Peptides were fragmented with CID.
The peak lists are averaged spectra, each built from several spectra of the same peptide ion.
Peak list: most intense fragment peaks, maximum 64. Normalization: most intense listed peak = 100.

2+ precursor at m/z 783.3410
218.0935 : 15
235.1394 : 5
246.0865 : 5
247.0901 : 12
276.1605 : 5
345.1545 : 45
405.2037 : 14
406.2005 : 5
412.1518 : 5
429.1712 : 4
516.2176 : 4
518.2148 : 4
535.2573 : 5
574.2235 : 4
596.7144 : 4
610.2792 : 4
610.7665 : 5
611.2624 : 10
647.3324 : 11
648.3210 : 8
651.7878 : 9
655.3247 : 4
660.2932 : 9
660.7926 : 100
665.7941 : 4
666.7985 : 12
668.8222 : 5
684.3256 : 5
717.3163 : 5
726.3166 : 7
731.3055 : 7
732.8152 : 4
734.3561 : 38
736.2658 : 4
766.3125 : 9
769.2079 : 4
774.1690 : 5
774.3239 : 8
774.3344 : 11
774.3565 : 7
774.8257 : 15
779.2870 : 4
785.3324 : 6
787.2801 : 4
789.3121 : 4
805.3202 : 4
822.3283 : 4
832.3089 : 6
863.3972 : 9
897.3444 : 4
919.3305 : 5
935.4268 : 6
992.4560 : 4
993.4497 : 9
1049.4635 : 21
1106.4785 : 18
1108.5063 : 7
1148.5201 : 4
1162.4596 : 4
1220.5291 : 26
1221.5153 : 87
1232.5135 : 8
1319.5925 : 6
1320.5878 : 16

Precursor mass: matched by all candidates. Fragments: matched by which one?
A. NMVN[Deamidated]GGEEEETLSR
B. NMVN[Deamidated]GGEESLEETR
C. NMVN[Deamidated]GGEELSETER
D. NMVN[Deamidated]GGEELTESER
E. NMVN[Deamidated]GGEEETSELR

The answer is B, NMVN[Deamidated]GGEESLEETR.

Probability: 99%
Explained peaks:
a2: 218.0935
b2: 246.0865
y2: 276.1605
b3: 345.1545
y3: 405.2037
y3 isotope: 406.2005
y9-18^2: 516.2176
b6: 574.2235
y11^2: 611.2624
y5: 647.3324
y12-18^2: 651.7878
y12^2: 660.7926
y6-17: 717.3163
y13^2: 726.3166
y6: 734.3561
prec-18^2: 774.3344
prec-17^2: 774.8257
b8: 832.3089
y7: 863.3972
b9: 919.3305
y8: 992.4560
y9: 1049.4635
y10: 1106.4785
y11: 1221.5153
y12: 1320.5878